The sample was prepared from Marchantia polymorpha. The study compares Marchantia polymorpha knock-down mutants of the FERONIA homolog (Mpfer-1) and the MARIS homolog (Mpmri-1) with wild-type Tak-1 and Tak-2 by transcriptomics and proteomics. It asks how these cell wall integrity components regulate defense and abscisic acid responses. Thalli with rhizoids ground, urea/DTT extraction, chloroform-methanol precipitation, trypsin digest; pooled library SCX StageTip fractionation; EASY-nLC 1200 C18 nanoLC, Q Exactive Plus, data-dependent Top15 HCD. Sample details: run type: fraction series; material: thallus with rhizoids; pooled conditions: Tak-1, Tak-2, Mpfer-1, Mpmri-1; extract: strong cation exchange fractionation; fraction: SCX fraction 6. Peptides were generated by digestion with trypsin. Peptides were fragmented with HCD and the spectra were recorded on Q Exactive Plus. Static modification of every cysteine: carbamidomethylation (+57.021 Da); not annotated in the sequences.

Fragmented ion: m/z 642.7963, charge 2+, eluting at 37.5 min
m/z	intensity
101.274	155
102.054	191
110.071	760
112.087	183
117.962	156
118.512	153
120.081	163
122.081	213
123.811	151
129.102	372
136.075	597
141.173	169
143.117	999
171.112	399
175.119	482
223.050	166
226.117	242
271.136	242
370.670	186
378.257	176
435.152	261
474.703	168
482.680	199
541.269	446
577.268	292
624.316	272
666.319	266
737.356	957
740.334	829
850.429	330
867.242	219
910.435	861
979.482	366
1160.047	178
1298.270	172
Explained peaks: 175.119 y(1) +R, 666.319 y(5), 737.356 y(6) +A, 979.482 y(8) +EI, 435.152 b(4), 102.054 imm(E), 112.087 imm(R-NH3), 136.075 imm(Y)
Best hit: ASM[+15.9949]EIAQEYAR (0.99)
Modified residues: oxidation on M3 | Molecular formula: C53H85N15O20S | Theoretical neutral mass: 1283.5816 Da | Precursor error: -2.8 ppm | Share of listed intensity explained: 28% | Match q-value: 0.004 | Protein's organism: Marchantia polymorpha | Residues the ladder does not order: A1-M3, Q7-A10